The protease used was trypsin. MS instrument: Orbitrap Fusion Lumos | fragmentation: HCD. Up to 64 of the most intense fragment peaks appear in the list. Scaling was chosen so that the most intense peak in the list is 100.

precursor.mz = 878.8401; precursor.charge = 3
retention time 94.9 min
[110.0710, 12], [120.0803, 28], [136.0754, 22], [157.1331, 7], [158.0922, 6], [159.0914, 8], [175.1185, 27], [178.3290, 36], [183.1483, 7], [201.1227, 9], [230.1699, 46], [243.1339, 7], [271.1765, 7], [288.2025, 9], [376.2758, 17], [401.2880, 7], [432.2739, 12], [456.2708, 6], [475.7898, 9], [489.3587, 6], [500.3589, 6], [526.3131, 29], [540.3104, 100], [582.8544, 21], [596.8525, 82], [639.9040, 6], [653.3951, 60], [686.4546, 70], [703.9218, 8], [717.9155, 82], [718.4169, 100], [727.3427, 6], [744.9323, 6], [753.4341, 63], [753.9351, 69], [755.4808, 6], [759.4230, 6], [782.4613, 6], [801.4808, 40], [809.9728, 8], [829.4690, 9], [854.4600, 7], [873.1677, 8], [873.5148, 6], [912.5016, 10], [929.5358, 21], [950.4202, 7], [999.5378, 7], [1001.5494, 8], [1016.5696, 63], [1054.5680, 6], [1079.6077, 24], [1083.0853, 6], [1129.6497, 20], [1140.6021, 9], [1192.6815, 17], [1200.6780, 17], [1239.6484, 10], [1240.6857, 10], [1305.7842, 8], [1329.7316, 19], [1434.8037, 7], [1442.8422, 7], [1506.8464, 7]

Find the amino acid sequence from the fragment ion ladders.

Precursor m/z = 878.8401, charge = 3+, neutral mass = 2633.498 Da.

y series (read from the C-terminus; start 19.018, water plus a proton):
y1 175.1185: +156.1007 = R
y2 288.2025: +113.0840 = L/I
y3 401.2880: +113.0855 = L/I
y4 500.3589: +99.0709 = V
y ion 686.4546: +186.0957 = perhaps W, or S + V (order unknown)
y ion 801.4808: +115.0262 = perhaps D
y ion 929.5358: +128.0550 = Q
y ion 1016.5696: +87.0338 = S
y ion 1129.6497: +113.0801 = L/I
y ion 1200.6780: +71.0283 = A
y ion 1329.7316: +129.0536 = E
From the final y ion to the whole peptide (MH+): 1304.77 = unidentified residues

b-ion ladder, read starting at the N-terminus, from a single proton (1.007):
b ion 1079.6077: +1078.6004 = unidentified residues
b ion 1192.6815: +113.0738 = L/I
b ion 1305.7842: +113.1027 = L/I

Partial sequence: [1078.6004]LLEALSQ[115.0262][186.0957]VLLR. L is written for L/I.

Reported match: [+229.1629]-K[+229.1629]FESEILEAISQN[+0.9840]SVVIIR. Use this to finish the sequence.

1078.6004 Da is [+229.1629]-K[+229.1629]FESE, whose residues add up to 1078.606.
115.0262 Da is N[+0.9840], whose residues add up to 115.027.
186.0957 Da is SV, whose residues add up to 186.100.
Total: 2633.505 Da calculated, 2633.498 Da from the precursor.

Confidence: high
Peaks accounted for:
y1: 175.12
y2: 288.20
y3: 401.29
y4: 500.36
y6: 686.45
y7: 801.48
y8: 929.54
y9: 1016.57
y10: 1129.65
y11: 1200.68
y12: 1329.73
y13: 1442.84
b3^2: 432.27
b4^2: 475.79
b5: 1079.61
b5^2: 540.31
b6: 1192.68
b6^2: 596.85
b7: 1305.78
b7^2: 653.40
b8: 1434.80
b8^2: 717.92
b9^2: 753.43
b10^2: 809.97
y1-NH3: 158.09
y2-NH3: 271.18
y8-NH3: 912.50
y8-H2O^2: 456.27
y9-NH3: 999.54
b9-NH3^2: 744.93
precursor-NH3^3: 873.17
int IS: 201.12
int EI: 243.13
immonium F: 120.08
intact tag: 230.17
b8^2 13C: 718.42
b9^2 13C: 753.94